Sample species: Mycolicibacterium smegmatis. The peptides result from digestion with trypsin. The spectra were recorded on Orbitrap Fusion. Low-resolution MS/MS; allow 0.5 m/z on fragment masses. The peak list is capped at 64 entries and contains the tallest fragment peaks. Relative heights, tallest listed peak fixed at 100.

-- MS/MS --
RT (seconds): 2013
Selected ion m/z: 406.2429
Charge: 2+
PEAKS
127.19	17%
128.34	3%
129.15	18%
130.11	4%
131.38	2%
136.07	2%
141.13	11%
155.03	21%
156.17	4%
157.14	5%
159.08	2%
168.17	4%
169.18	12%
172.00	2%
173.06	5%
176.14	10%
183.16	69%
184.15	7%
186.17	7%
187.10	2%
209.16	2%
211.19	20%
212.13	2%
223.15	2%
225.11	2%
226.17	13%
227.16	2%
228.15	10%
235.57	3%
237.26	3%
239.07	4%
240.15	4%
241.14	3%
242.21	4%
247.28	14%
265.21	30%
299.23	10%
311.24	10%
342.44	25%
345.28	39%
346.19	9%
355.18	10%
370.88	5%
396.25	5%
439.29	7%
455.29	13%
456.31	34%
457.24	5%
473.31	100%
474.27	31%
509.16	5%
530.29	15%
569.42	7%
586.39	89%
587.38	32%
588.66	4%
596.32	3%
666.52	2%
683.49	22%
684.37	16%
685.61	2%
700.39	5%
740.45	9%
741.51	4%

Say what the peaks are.
345.28 = y3, 473.31 = y4, 237.26 = y4 2+, 586.39 = y5, 683.49 = y6, 342.44 = y6 2+, 740.45 = y7, 370.88 = y7 2+, 129.15 = b2, 226.17 = b3, 157.14 = y1-H2O, 455.29 = y4-H2O, 456.31 = y4-NH3, 569.42 = y5-NH3, 666.52 = y6-NH3, 311.24 = a4, 439.29 = a5, 457.24 = y4-NH3 isotope, 474.27 = y4 isotope, 587.38 = y5 isotope, 741.51 = y7 isotope

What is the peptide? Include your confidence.
AGPLQGLR [99%]